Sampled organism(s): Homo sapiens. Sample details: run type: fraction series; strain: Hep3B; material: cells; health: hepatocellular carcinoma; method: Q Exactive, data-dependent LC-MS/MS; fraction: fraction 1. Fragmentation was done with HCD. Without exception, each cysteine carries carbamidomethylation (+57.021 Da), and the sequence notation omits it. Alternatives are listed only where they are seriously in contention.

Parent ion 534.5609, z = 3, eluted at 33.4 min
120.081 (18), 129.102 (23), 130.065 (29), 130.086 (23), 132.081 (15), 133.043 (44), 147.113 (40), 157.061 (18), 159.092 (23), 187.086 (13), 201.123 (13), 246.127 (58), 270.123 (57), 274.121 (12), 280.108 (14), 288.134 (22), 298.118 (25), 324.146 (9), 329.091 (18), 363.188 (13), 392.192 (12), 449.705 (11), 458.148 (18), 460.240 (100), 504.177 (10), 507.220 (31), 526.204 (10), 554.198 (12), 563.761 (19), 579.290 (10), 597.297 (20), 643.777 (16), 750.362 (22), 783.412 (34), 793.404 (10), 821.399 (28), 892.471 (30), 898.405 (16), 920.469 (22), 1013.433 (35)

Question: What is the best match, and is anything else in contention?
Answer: EWCLDDWHPSEK
Confidence: high

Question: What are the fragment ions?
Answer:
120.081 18 unknown
129.102 23 y1-H2O
130.065 29 unknown
130.086 23 y1-NH3
132.081 15 unknown
133.043 44 immonium C(cam)
147.113 40 y1
157.061 18 unknown
159.092 23 immonium W
187.086 13 unknown
201.123 13 unknown
246.127 58 int(CL-CO)
270.123 57 unknown
274.121 12 int(CL)
280.108 14 unknown
288.134 22 a2
298.118 25 b2-H2O
324.146 9 int(WH)
329.091 18 unknown
363.188 13 y3
392.192 12 y6++
449.705 11 y7++
458.148 18 b3-H2O
460.240 100 y4
504.177 10 int(CLDD)
507.220 31 y8++
526.204 10 unknown
554.198 12 int(DDWH)
563.761 19 y9++
579.290 10 y5-H2O
597.297 20 y5
643.777 16 y10++
750.362 22 unknown
783.412 34 unknown
793.404 10 unknown
821.399 28 unknown
892.471 30 unknown
898.405 16 y7
920.469 22 unknown
1013.433 35 y8

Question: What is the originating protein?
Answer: NADH dehydrogenase [ubiquinone] 1 beta subcomplex subunit 9 (NDUFB9, Q9Y6M9), residues 101 to 112.

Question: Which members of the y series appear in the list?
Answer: y1, y3, y4, y5, y6, y7, y8, y9 and y10.

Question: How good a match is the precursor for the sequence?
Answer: From the calculated m/z, 534.5612, an error of -0.5 ppm follows.